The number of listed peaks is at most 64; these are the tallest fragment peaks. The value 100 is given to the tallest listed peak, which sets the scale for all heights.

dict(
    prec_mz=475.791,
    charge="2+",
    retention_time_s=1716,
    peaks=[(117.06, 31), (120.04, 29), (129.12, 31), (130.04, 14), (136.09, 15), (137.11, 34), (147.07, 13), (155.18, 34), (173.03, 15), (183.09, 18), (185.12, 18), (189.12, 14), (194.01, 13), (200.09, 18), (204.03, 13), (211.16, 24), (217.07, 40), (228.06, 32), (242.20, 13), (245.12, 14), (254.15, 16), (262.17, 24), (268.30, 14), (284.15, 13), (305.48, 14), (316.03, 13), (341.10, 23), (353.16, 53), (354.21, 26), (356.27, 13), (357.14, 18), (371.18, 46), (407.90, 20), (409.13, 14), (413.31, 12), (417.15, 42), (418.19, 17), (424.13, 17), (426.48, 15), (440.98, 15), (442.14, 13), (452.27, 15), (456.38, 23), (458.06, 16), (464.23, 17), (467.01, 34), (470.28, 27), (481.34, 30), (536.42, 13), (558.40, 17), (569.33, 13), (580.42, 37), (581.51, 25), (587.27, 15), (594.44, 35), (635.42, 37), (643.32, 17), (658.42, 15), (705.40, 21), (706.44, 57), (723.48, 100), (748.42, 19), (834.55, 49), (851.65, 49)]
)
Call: VQEIQVVK[+8.0142] (confidence 0.99)
Elemental formula: C36[13C]6H75N9[15N]2O13
Theoretical neutral mass: 949.5688 Da
Explained intensity: 34%
Cleavages seen: 7 of 7
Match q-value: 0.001
Protein match: Large ribosomal subunit protein bL19m (MRPL19, P49406)
Location: 171-178
Order not fixed by the main ion series: none
Peak identities: y_1 = 155.18, y_2 = 254.15, y_3 = 353.16, y_4 = 481.34, y_5 = 594.44, y_6 = 723.48, y_7 = 851.65, y_7^2 = 426.48, b_2 = 228.06, b_3 = 357.14, b_4 = 470.28, y_1-H2O = 137.11, b_2-NH3 = 211.16, b_4-H2O = 452.27, a_2 = 200.09, prec-H2O^2 = 467.01

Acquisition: The sample was prepared from Homo sapiens. Conditions of this sample: strain: HEK293 Flp-In T-REx; material: whole cell lysate; medium: SILAC DMEM high glucose with 10% dialyzed FBS; time: 72 h after siRNA transfection; silac mix: TRABD siRNA versus non-targeting siRNA. Cleaved with trypsin. MS2 spectra: HCD, acquired on Orbitrap Ascend. Fragment masses are of low resolution, good to about 0.5 m/z.